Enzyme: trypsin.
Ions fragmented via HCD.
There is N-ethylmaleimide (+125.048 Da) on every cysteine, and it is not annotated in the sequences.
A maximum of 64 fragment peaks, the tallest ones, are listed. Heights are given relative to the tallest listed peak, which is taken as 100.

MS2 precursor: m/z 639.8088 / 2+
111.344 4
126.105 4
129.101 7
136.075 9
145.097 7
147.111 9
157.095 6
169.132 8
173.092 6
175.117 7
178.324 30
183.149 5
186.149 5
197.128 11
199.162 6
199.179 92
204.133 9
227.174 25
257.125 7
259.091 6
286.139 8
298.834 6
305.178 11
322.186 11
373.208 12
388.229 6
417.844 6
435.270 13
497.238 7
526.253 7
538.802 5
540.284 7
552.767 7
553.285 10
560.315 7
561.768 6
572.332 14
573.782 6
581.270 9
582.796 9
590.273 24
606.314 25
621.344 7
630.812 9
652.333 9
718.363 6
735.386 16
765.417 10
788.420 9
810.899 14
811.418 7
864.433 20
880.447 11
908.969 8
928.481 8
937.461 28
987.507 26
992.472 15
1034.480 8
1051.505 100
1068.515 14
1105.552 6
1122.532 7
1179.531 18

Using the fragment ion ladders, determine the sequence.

A precursor at m/z 639.8088 with charge 2+ means a neutral mass of 1277.603 Da.

y fragments, read from the C-terminus, starting with one water and one proton (19.018):
y1 175.117: +156.099 = R
y2 322.186: +147.069 = F
y3 435.270: +113.084 = L/I
y4 572.332: +137.062 = H
y5 735.386: +163.054 = Y
y6 864.433: +129.047 = E
y8 1122.532: +258.099 = a mass that would fit E + E
Step from the last y ion to MH+: 156.08 = perhaps G + V (order unknown)

b-ion ladder, read starting at the N-terminus, from a single proton (1.007):
b 157.095: +156.088 = perhaps R, or G + V (order unknown)
b 286.139: +129.044 = E

Given the precursor mass, the b ion at 286.139 and the y ion at 864.433 break bonds that are 129.05 apart: E

Putting the steps together: [156.088]EEEYHLFR. This is not a full sequence. Mass does not tell L from I, so L stands for either.

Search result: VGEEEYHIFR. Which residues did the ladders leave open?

156.088 Da is VG, whose residues add up to 156.090.
Peptide mass: 1277.604 Da (calculated).

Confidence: 0.99
What each peak is: y(1) (175.117), y(2) (322.186), y(3) (435.270), y(4) (572.332), y(5) (735.386), y(6) (864.433), y(7) 2+ (497.238), y(8) (1122.532), y(8) 2+ (561.768), y(9) (1179.531), y(9) 2+ (590.273), b(2) (157.095), b(3) (286.139), y(5)-NH3 (718.363), y(8)-H2O 2+ (552.767), y(9)-H2O 2+ (581.270), a(2) (129.101), precursor-H2O 2+ (630.812), Imm-Y (136.075)
Probable second peptide in the scan: LINGDIM[+15.9949]TVTGK (2+, m/z 639.34): y(1) (147.111), y(2) (204.133), b(2) (227.174), y(3) (305.178), y(6) (652.333), y(7) (765.417), y(9) (937.461), y(10) (1051.505)